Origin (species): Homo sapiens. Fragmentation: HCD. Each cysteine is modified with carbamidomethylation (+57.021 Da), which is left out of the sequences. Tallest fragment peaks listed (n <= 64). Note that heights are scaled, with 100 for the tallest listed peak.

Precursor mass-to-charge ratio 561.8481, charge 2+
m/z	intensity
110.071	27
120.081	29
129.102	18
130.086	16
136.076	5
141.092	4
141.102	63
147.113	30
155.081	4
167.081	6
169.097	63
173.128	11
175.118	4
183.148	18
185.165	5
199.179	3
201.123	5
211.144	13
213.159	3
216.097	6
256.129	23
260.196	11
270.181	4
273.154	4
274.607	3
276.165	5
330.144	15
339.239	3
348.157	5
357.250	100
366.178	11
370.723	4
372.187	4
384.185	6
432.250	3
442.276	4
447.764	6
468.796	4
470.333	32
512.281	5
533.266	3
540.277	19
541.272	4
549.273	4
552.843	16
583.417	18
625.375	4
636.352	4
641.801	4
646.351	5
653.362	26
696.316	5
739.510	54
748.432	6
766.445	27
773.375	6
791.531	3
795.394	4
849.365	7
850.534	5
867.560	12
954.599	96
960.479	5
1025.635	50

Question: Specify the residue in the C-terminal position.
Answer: K (lysine).

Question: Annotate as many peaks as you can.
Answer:
147.113  y1 +K
260.196  y2 +I
357.250  y3 +P
470.333  y4 +L
583.417  y5 +I
739.510  y7 +GV
867.560  y8 +Q
954.599  y9 +S
1025.635  y10 +A
169.097  b2 +PA
256.129  b3 +S
384.185  b4 +Q
540.277  b6 +GV
653.362  b7 +I
766.445  b8 +L
129.102  y1-H2O
130.086  y1-NH3
339.239  y3-H2O
850.534  y8-NH3
468.796  y9-H2O^2+
366.178  b4-H2O
748.432  b8-H2O
141.102  a2
512.281  a6
552.843  p-H2O^2+
183.148  internal LP-CO
185.165  internal VI-CO
211.144  internal LP
213.159  internal VI
216.097  internal SQ
270.181  internal GVI
372.187  internal SQGV

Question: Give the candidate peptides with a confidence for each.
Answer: PASQGVILPIK
Conf.: 99%

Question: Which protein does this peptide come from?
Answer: Cerberus (CER1, O95813), residues 143 to 153.

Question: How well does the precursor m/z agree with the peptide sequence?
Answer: m/z calculated: 561.8477. Resulting error: +0.7 ppm.

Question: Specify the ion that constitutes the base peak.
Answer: That's y3 at m/z 357.250, in other words the last 3 residues (PIK), charge 1+.